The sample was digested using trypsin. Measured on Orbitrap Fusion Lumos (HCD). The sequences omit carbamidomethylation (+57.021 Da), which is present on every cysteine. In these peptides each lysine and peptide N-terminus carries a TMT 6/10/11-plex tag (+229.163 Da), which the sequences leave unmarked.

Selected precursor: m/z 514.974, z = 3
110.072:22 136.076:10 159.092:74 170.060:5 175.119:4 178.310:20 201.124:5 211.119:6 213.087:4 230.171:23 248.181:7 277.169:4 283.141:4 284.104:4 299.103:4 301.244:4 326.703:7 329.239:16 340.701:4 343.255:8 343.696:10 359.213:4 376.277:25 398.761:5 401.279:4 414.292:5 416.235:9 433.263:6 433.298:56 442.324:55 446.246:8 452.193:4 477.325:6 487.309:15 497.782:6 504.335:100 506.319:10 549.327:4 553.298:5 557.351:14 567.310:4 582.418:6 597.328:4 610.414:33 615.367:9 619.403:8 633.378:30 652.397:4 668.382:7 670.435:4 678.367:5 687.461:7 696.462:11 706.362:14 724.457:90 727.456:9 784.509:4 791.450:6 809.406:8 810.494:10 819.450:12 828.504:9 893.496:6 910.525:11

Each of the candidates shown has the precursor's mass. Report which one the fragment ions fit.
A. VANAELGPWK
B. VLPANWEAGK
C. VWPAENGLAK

Choice B, VLPANWEAGK.

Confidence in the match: near certain, 99%
Labelled peaks:
159.092  W immonium
230.171  whole tag
283.141  internal-PAN
301.244  a1
329.239  b1
376.277  y1
433.298  y2
442.324  b2
487.309  y3-NH3
504.335  y3
582.418  a4
610.414  b4
615.367  y4-H2O
633.378  y4
696.462  a5
724.457  b5
819.450  y5